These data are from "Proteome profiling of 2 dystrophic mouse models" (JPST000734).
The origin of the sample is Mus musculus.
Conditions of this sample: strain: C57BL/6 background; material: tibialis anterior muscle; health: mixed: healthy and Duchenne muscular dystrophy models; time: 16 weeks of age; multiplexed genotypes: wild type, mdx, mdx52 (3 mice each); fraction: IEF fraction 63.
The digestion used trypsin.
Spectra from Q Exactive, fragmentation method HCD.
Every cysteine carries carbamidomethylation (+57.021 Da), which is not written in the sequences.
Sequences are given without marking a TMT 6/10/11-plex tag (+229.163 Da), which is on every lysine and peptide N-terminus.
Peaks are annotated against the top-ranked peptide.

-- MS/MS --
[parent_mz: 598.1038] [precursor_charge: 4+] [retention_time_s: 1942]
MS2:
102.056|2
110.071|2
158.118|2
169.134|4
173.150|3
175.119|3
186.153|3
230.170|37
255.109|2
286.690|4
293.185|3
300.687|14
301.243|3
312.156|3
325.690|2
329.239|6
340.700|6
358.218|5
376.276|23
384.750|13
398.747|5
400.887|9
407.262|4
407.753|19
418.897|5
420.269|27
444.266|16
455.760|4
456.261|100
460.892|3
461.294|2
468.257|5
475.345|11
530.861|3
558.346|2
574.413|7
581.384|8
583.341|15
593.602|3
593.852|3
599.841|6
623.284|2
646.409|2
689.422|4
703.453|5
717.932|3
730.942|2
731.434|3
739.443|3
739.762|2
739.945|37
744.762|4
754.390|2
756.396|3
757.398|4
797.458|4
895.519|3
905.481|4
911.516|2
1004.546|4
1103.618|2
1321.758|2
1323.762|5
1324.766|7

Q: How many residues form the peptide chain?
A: 15 amino acid residues.

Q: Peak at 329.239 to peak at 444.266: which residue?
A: A residue mass of 115.027, that of aspartate (D), matches the observed gap of 115.027.

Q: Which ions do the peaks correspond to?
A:
  376.276 y1
  475.345 y2
  574.413 y3
  703.453 y4
  530.861 y5^2+
  581.384 y6^2+
  689.422 y8^2+
  739.945 y9^2+
  797.458 y10^2+
  895.519 y12^2+
  329.239 b1
  444.266 b2
  300.687 b3^2+
  398.747 b5^2+
  911.516 b6
  456.261 b6^2+
  730.942 y9-H2O^2+
  731.434 y9-NH3^2+
  583.341 b3-NH3
  340.700 b4-NH3^2+
  301.243 a1
  593.602 prec-H2O^4+
  593.852 prec-NH3^4+
  312.156 PVD internal
  468.257 DRPV internal
  102.056 E immonium
  230.170 cleaved tag

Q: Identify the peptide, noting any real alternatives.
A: VDRPVDTSETKEVVK
Estimated probability: 0.99

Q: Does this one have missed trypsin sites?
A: Yes, 1: after K11.